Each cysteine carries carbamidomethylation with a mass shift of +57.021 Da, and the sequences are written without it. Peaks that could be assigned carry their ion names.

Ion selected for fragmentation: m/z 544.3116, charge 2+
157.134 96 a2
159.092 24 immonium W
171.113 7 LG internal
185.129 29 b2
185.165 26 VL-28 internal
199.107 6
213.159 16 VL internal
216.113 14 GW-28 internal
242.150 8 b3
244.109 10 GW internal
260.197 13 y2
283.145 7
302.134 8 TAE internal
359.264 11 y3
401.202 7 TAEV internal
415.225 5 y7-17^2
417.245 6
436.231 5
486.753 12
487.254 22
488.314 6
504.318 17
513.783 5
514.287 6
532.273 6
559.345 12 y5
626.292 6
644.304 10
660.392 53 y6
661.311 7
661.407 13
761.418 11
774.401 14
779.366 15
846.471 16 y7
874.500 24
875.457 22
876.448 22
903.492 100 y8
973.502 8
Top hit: ALGWTAEVLK (0.99)
Chemical formula: C51H82N12O14; Calculated monoisotopic mass: 1086.6073 Da; Cleavages seen: 6 of 9; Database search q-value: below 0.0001; From protein: DUF2795 domain-containing protein (aq_600, O66859)

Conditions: Sample: Aquifex aeolicus. Recorded for this sample: strain: VF5; material: cells; medium: SME mineral medium with thiosulfate under H2/CO2; time: late exponential phase; extract: total protein extract (5% SDS), S-Trap digestion. The digest was prepared with trypsin. Run on Q Exactive, fragmented with HCD.